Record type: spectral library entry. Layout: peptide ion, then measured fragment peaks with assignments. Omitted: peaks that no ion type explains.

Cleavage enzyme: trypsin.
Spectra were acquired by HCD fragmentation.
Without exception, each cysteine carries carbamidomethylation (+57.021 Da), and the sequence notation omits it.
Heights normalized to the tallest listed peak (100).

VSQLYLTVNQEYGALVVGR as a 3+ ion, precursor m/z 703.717
m/z: 157.133, abundance: 5, annotation: internal-AL-CO
m/z: 173.129, abundance: 9, annotation: internal-TV-CO
m/z: 175.119, abundance: 11, annotation: y1
m/z: 185.128, abundance: 7, annotation: internal-AL
m/z: 187.108, abundance: 6, annotation: b2
m/z: 201.123, abundance: 9, annotation: internal-TV
m/z: 215.114, abundance: 5, annotation: y2-NH3
m/z: 216.098, abundance: 12, annotation: internal-SQ
m/z: 221.092, abundance: 5, annotation: internal-YG
m/z: 232.140, abundance: 18, annotation: y2
m/z: 242.150, abundance: 8, annotation: internal-QL
m/z: 243.109, abundance: 16, annotation: internal-NQ
m/z: 249.160, abundance: 9, annotation: internal-LY-CO
m/z: 258.108, abundance: 4, annotation: internal-QE
m/z: 277.154, abundance: 15, annotation: internal-LY
m/z: 292.129, abundance: 4, annotation: internal-YGA
m/z: 297.155, abundance: 19, annotation: b3-H2O
m/z: 314.180, abundance: 6, annotation: y3-NH3
m/z: 315.166, abundance: 19, annotation: b3
m/z: 329.182, abundance: 11, annotation: internal-SQL
m/z: 331.209, abundance: 29, annotation: y3
m/z: 341.220, abundance: 5, annotation: internal-GALV
m/z: 372.151, abundance: 11, annotation: internal-NQE
m/z: 390.240, abundance: 5, annotation: internal-LYL
m/z: 400.256, abundance: 4, annotation: a4
m/z: 405.213, abundance: 5, annotation: internal-QLY
m/z: 428.251, abundance: 15, annotation: b4
m/z: 430.278, abundance: 37, annotation: y4
m/z: 492.244, abundance: 7, annotation: internal-SQLY
m/z: 537.291, abundance: 6, annotation: y10-H2O++
m/z: 543.363, abundance: 31, annotation: y5
m/z: 546.296, abundance: 6, annotation: y10++
m/z: 573.304, abundance: 4, annotation: b5-H2O
m/z: 591.314, abundance: 12, annotation: b5
m/z: 614.398, abundance: 21, annotation: y6
m/z: 671.421, abundance: 100, annotation: y7
m/z: 787.432, abundance: 8, annotation: b7-H2O
m/z: 805.444, abundance: 4, annotation: b7
m/z: 834.483, abundance: 93, annotation: y8
m/z: 886.501, abundance: 6, annotation: b8-H2O
m/z: 963.525, abundance: 43, annotation: y9
m/z: 1074.558, abundance: 8, annotation: y10-NH3
m/z: 1091.584, abundance: 12, annotation: y10
m/z: 1188.596, abundance: 8, annotation: y11-NH3
m/z: 1205.629, abundance: 18, annotation: y11
m/z: 1304.701, abundance: 5, annotation: y12
Conf.: high

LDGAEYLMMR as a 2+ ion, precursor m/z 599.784
m/z: 173.056, abundance: 4, annotation: internal-DG
m/z: 175.119, abundance: 21, annotation: y1
m/z: 201.123, abundance: 32, annotation: a2
m/z: 211.108, abundance: 3, annotation: b2-H2O
m/z: 229.118, abundance: 32, annotation: b2
m/z: 244.093, abundance: 12, annotation: internal-DGA
m/z: 258.108, abundance: 9, annotation: internal-GAE
m/z: 286.140, abundance: 34, annotation: b3
m/z: 289.133, abundance: 3, annotation: y2-NH3
m/z: 329.183, abundance: 5, annotation: a4
m/z: 339.167, abundance: 3, annotation: b4-H2O
m/z: 357.177, abundance: 13, annotation: b4
m/z: 373.135, abundance: 4, annotation: internal-DGAE
m/z: 420.176, abundance: 5, annotation: y3-NH3
m/z: 437.200, abundance: 23, annotation: y3
m/z: 550.283, abundance: 33, annotation: y4
m/z: 713.348, abundance: 67, annotation: y5
m/z: 824.375, abundance: 4, annotation: y6-H2O
m/z: 842.389, abundance: 68, annotation: y6
m/z: 913.434, abundance: 12, annotation: y7
m/z: 970.446, abundance: 100, annotation: y8
m/z: 1085.474, abundance: 65, annotation: y9
Conf.: high

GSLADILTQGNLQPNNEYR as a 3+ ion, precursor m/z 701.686
m/z: 172.072, abundance: 1, annotation: internal-GN
m/z: 175.119, abundance: 5, annotation: y1
m/z: 183.113, abundance: 1, annotation: internal-SL-H2O
m/z: 201.123, abundance: 3, annotation: internal-SL
m/z: 212.103, abundance: 2, annotation: internal-PN
m/z: 215.139, abundance: 4, annotation: internal-LT
m/z: 229.118, abundance: 3, annotation: internal-DI
m/z: 230.113, abundance: 4, annotation: internal-TQ
m/z: 240.134, abundance: 14, annotation: b3-H2O
m/z: 242.149, abundance: 3, annotation: internal-LQ
m/z: 258.145, abundance: 7, annotation: b3
m/z: 285.156, abundance: 2, annotation: internal-GNL
m/z: 300.156, abundance: 5, annotation: internal-LAD
m/z: 301.188, abundance: 1, annotation: a4
m/z: 328.223, abundance: 1, annotation: internal-ILT
m/z: 329.182, abundance: 3, annotation: b4
m/z: 338.181, abundance: 9, annotation: y2
m/z: 342.202, abundance: 1, annotation: internal-DIL
m/z: 396.685, abundance: 8, annotation: y6++
m/z: 401.178, abundance: 1, annotation: internal-TQGN
m/z: 413.215, abundance: 3, annotation: internal-QGNL
m/z: 426.195, abundance: 4, annotation: b5-H2O
m/z: 444.207, abundance: 5, annotation: b5
m/z: 449.213, abundance: 1, annotation: y3-H2O
m/z: 452.205, abundance: 1, annotation: y7-NH3++
m/z: 455.188, abundance: 2, annotation: internal-PNNE
m/z: 467.228, abundance: 1, annotation: y3
m/z: 529.299, abundance: 3, annotation: a6
m/z: 539.284, abundance: 5, annotation: b6-H2O
m/z: 557.294, abundance: 7, annotation: b6
m/z: 564.241, abundance: 1, annotation: y4-NH3
m/z: 581.266, abundance: 4, annotation: y4
m/z: 670.374, abundance: 2, annotation: b7
m/z: 678.285, abundance: 3, annotation: y5-NH3
m/z: 695.308, abundance: 7, annotation: y5
m/z: 775.337, abundance: 6, annotation: y6-NH3
m/z: 792.363, abundance: 100, annotation: y6
m/z: 899.491, abundance: 1, annotation: b9
m/z: 902.422, abundance: 1, annotation: y7-H2O
m/z: 903.401, abundance: 8, annotation: y7-NH3
m/z: 920.423, abundance: 11, annotation: y7
m/z: 1033.515, abundance: 5, annotation: y8
m/z: 1187.557, abundance: 3, annotation: y10-NH3
m/z: 1204.567, abundance: 8, annotation: y10
m/z: 1332.624, abundance: 3, annotation: y11
m/z: 1433.682, abundance: 1, annotation: y12
m/z: 1434.676, abundance: 1, annotation: y12 isotope
Conf.: high

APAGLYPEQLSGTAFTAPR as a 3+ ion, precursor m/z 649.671
m/z: 141.102, abundance: 13, annotation: a2
m/z: 145.097, abundance: 5, annotation: internal-TA-CO
m/z: 169.097, abundance: 13, annotation: b2
m/z: 173.092, abundance: 13, annotation: internal-TA
m/z: 175.119, abundance: 14, annotation: y1
m/z: 199.107, abundance: 10, annotation: internal-PE-CO
m/z: 201.123, abundance: 17, annotation: internal-LS
m/z: 226.119, abundance: 16, annotation: internal-PAG
m/z: 227.103, abundance: 18, annotation: internal-PE
m/z: 228.098, abundance: 16, annotation: internal-SGT-H2O
m/z: 240.134, abundance: 6, annotation: b3
m/z: 242.150, abundance: 5, annotation: internal-QL
m/z: 246.108, abundance: 4, annotation: internal-SGT
m/z: 255.145, abundance: 25, annotation: y2-NH3
m/z: 272.171, abundance: 18, annotation: y2
m/z: 297.156, abundance: 5, annotation: b4
m/z: 339.204, abundance: 23, annotation: internal-PAGL
m/z: 343.208, abundance: 23, annotation: y3
m/z: 355.161, abundance: 38, annotation: internal-PEQ
m/z: 382.245, abundance: 13, annotation: a5
m/z: 410.239, abundance: 30, annotation: b5
m/z: 444.255, abundance: 62, annotation: y4
m/z: 502.266, abundance: 25, annotation: y10-NH3++
m/z: 518.224, abundance: 5, annotation: internal-YPEQ
m/z: 545.307, abundance: 25, annotation: a6
m/z: 573.303, abundance: 98, annotation: b6
m/z: 591.325, abundance: 100, annotation: y5
m/z: 662.361, abundance: 53, annotation: y6
m/z: 678.850, abundance: 5, annotation: y13-H2O++
m/z: 763.411, abundance: 25, annotation: y7
m/z: 799.398, abundance: 44, annotation: b8
m/z: 802.415, abundance: 18, annotation: y8-H2O
m/z: 820.431, abundance: 78, annotation: y8
m/z: 889.452, abundance: 46, annotation: y9-H2O
m/z: 907.460, abundance: 99, annotation: y9
m/z: 927.454, abundance: 71, annotation: b9
m/z: 1002.536, abundance: 10, annotation: y10-H2O
m/z: 1020.550, abundance: 19, annotation: y10
m/z: 1040.535, abundance: 13, annotation: b10
m/z: 1130.597, abundance: 5, annotation: y11-H2O
Conf.: high

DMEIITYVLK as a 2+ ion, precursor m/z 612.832
m/z: 147.112, abundance: 28, annotation: y1
m/z: 219.080, abundance: 100, annotation: a2
m/z: 247.075, abundance: 53, annotation: b2
m/z: 260.196, abundance: 8, annotation: y2
m/z: 359.267, abundance: 8, annotation: y3
m/z: 376.119, abundance: 42, annotation: b3
m/z: 477.273, abundance: 12, annotation: internal-ITYV
m/z: 623.379, abundance: 30, annotation: y5
m/z: 736.472, abundance: 43, annotation: y6
m/z: 849.543, abundance: 27, annotation: y7
Conf.: high